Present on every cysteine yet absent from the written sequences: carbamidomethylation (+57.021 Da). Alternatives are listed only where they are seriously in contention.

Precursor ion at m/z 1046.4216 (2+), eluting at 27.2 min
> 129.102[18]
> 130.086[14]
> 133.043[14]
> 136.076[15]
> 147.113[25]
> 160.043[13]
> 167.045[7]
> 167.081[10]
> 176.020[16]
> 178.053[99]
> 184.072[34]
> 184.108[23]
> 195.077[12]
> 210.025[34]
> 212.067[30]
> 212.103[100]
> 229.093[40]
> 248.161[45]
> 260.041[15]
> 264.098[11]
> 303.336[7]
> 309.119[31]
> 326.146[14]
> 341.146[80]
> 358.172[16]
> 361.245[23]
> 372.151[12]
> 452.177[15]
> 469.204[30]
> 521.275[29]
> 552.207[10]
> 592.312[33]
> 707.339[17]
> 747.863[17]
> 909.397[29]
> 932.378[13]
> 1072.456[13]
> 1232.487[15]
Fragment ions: 129.10: y1-H2O | 130.09: y1-NH3 | 133.04: C(cam) immonium | 136.08: Y immonium | 147.11: y1 | 184.11: NP-CO internal | 212.07: b2-NH3 | 212.10: NP internal | 229.09: b2 | 248.16: y2 | 309.12: b3-NH3 | 326.15: b3 | 341.15: PNE internal | 361.25: y3 | 372.15: NEQ internal | 469.20: PNEQ internal | 521.28: y4 | 552.21: b5-NH3 | 592.31: y5 | 707.34: y6 | 909.40: y8 | 932.38: y15^2+ | 1072.46: y9 | 1232.49: y10
Match: NNPNEQYCYSDDACLTK
Confidence: near certain, 99%
Mods: only the fixed ones; Elemental formula: C85H126N24O34S2; Calculated monoisotopic mass: 2090.8310 Da; Share of listed intensity explained: 69%; Precursor neutral mass: 2090.829 Da

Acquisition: Sample: Macrostomum lignano. The proteins underwent trypsin digestion. These are HCD spectra acquired on Q Exactive.